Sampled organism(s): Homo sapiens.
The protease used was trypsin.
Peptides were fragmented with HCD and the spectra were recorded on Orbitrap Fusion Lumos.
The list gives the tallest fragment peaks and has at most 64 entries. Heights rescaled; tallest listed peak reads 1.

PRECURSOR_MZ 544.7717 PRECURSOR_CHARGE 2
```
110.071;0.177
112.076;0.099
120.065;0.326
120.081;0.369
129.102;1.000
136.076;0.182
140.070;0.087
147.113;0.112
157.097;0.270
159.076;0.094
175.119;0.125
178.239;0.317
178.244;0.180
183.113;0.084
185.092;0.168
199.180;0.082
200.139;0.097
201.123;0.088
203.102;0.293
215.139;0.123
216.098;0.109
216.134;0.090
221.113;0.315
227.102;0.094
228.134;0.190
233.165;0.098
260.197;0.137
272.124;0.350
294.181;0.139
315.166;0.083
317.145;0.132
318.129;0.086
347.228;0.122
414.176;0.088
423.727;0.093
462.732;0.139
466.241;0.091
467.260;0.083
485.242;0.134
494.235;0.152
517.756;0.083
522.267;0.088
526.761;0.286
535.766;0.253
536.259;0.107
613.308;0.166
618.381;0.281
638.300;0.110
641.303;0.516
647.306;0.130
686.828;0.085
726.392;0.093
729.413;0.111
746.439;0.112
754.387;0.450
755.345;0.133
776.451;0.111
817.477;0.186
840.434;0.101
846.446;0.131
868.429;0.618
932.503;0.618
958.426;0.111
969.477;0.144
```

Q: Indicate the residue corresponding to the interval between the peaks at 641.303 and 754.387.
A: Observed 113.084, residue mass 113.084, matched to leucine or isoleucine (L/I).

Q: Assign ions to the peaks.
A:
- 120.07: y1+
- 221.11: y2+
- 228.13: b2+
- 494.24: b4+
- 641.30: b5+
- 754.39: b6+
- 868.43: b7+
- 969.48: b8+
- 485.24: b8++
- 203.10: y2-H2O+
- 317.15: y3-H2O+
- 318.13: y3-NH3+
- 958.43: y8-NH3+
- 200.14: a2+
- 466.24: a4+
- 613.31: a5+
- 726.39: a6+
- 840.43: a7+
- 535.77: precursor-H2O++
- 536.26: precursor-NH3++
- 414.18: EHF internal
- 110.07: immonium H
- 120.08: immonium F

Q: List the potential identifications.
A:
1. LNEHFLNTT: firm, 99%

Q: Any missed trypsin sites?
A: No.

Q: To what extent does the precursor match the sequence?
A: The mass error is -0.9 ppm, as the calculated m/z is 544.7722.

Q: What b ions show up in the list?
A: b2, b4, b5, b6, b7 and b8.

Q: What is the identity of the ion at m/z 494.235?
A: m/z 494.235: b4+, the first 4 residues (LNEH), charge 1+.